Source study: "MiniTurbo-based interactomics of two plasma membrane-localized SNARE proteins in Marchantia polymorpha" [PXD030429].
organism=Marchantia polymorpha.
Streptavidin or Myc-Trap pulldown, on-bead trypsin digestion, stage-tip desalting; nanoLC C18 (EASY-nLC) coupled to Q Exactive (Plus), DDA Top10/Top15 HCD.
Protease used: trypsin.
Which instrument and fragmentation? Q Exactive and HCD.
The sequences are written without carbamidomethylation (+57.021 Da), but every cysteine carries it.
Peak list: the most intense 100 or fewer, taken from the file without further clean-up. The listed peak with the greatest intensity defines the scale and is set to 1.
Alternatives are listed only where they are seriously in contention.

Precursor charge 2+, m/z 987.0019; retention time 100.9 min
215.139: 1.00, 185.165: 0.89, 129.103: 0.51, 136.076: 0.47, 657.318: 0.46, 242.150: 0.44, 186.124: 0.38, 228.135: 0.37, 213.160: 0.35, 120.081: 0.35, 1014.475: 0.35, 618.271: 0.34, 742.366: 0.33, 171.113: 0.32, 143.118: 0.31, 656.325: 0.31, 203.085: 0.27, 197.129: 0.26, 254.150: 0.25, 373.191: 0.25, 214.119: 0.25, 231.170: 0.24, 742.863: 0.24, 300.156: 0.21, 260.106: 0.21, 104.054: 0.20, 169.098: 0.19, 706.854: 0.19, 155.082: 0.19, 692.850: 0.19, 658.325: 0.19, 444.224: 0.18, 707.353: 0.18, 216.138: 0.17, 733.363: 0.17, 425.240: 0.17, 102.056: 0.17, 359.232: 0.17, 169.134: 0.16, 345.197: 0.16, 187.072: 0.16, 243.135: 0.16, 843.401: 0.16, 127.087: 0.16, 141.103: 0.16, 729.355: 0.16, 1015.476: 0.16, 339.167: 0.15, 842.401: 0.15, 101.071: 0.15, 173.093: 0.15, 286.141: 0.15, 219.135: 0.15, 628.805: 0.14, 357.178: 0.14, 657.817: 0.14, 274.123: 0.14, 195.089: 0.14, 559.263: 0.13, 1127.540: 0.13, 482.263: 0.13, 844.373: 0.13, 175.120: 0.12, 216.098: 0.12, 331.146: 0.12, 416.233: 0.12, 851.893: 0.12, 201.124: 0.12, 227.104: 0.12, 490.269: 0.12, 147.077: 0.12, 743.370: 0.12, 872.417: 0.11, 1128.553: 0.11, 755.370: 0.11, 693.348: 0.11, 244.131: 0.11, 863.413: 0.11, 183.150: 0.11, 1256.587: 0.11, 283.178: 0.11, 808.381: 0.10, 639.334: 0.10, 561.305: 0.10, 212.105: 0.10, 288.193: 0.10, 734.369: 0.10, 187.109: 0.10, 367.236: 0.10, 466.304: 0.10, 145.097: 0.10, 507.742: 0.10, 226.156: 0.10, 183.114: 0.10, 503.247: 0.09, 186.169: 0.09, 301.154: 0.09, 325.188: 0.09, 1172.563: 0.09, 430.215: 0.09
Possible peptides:
1. TASKDDPEGLLEGVAMAGLV (99%)
Chemical formula: C84H141N21O31S | Matched intensity: 41% | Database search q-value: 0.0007 | Observed mass: 1971.989 Da
What each peak is: y_2 231.170, y_3 288.193, y_4 359.232, y_5 490.269, y_6 561.305, b_2 173.093, b_5 503.247, b_6 618.271, b_8 844.373, b_10 1014.475, b_10^2+ 507.742, b_11 1127.540, b_12 1256.587, b_12^2+ 628.805, b_13^2+ 657.318, b_14^2+ 706.854, b_15^2+ 742.366, b_17^2+ 843.401, y_2-H2O 213.160, b_2-H2O 155.082, b_15-H2O^2+ 733.363, b_18-NH3^2+ 863.413, a_2 145.097, int(GVA) 228.135, int(AGL) 242.150, int(MAG) 260.106, int(AMA) 274.123, int(EGV) 286.141, int(EGL) 300.156, int(AMAG) 331.146, int(EGVA) 357.178, int(VAMA) 373.191, int(PEGLLE) 639.334, E immonium 102.056, M immonium 104.054, b_13^2+ isotope 657.817, b_13^2+ 2nd isotope 658.325, b_14^2+ isotope 707.353, b_15^2+ isotope 742.863, b_15^2+ 2nd isotope 743.370, b_10 isotope 1015.476, b_11 isotope 1128.553